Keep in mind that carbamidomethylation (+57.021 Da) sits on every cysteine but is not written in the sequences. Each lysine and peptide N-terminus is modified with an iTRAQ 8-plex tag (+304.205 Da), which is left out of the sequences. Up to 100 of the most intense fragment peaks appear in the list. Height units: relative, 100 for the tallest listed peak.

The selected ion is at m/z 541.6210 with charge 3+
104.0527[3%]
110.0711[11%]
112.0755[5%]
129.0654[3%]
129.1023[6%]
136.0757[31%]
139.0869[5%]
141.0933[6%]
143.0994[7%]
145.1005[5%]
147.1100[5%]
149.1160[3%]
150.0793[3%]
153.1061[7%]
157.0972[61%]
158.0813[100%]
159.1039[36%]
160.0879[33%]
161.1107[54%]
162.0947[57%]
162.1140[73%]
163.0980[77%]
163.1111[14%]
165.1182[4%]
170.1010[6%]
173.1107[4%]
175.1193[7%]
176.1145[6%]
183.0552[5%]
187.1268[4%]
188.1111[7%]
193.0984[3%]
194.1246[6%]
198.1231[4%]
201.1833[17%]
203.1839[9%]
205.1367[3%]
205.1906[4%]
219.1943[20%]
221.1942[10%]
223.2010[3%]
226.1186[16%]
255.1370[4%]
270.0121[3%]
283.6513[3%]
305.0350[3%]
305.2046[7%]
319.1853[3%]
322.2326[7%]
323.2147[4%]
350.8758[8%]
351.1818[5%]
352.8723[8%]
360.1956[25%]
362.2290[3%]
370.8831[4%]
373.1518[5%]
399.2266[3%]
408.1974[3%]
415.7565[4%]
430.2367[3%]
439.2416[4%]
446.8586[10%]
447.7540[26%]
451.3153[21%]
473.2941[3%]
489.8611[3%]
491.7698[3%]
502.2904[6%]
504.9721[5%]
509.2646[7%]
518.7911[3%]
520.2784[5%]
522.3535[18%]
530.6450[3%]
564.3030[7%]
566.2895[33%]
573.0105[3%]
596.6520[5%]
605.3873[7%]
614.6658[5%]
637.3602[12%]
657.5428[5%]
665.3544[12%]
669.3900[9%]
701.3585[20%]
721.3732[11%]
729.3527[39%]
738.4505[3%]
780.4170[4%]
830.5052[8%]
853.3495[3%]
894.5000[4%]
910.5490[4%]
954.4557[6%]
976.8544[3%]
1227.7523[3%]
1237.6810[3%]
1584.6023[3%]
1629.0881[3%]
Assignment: GM(+15.99)GYPQM(+15.99)AK
Estimated confidence: 99%
Chemical formula: C56[13C]14H115N17[15N]2O20S2; Precursor mass error: -0.4 ppm; Matched intensity: 23%; Backbone bonds with an ion: 8 of 8; Order not shown by the fragments: none
Assigned peaks: 451.3153 [y1] | 522.3535 [y2] | 669.3900 [y3] | 399.2266 [y4++] | 894.5000 [y5] | 447.7540 [y5++] | 362.2290 [b1] | 509.2646 [b2] | 566.2895 [b3] | 729.3527 [b4] | 954.4557 [b6] | 605.3873 [y3-CH4SO] | 780.4170 [y4-NH3] | 830.5052 [y5-CH4SO] | 415.7565 [y5-CH4SO++] | 439.2416 [y5-NH3++] | 502.2904 [b3-CH4SO] | 665.3544 [b4-CH4SO] | 701.3585 [a4] | 520.2784 [p-CH4SO+++] | 104.0527 [imm(M)] | 136.0757 [imm(Y)]

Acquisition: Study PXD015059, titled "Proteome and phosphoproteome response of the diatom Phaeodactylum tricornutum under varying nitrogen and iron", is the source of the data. Species: Phaeodactylum tricornutum. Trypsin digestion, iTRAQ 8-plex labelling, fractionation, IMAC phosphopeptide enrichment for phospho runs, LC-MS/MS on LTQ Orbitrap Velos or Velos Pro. Conditions of this sample: material: cells; fraction: fraction 1. For these measurements the instrument was LTQ Orbitrap Velos.